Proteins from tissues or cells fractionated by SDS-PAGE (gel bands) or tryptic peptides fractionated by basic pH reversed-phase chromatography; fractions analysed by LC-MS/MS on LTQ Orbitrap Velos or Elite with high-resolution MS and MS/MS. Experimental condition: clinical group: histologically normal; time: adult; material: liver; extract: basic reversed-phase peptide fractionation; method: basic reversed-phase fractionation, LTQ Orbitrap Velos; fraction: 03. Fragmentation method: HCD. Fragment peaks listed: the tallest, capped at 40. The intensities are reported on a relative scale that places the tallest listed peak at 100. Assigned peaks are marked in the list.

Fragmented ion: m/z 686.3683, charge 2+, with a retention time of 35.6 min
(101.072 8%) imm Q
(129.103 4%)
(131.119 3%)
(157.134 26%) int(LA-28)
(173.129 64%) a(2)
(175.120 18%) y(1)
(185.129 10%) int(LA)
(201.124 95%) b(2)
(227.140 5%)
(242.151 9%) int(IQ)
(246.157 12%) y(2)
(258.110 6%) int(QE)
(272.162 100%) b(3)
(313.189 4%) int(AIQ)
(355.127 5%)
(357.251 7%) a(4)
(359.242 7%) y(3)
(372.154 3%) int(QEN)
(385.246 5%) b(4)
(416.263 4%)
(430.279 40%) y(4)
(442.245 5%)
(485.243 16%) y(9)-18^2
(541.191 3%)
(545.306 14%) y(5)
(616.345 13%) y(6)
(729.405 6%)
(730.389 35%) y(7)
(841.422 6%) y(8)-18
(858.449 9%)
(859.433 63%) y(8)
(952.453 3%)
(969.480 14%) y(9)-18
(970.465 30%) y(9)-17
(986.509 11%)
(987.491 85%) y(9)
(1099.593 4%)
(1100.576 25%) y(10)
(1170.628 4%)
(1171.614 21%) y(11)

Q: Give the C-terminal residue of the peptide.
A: R, arginine.

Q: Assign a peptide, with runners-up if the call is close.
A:
1. SLAIQENAN[Deamidated]ALAR 99%

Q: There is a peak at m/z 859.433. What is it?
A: m/z 859.433 = y(8); the last 8 residues (ENANALAR), charge 1+.

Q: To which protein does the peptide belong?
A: Fructose-bisphosphate aldolase B (ALDOB, P05062), residues 161 to 173.

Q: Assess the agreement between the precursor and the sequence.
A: The deviation from the calculated m/z of 686.3650 is +4.8 ppm.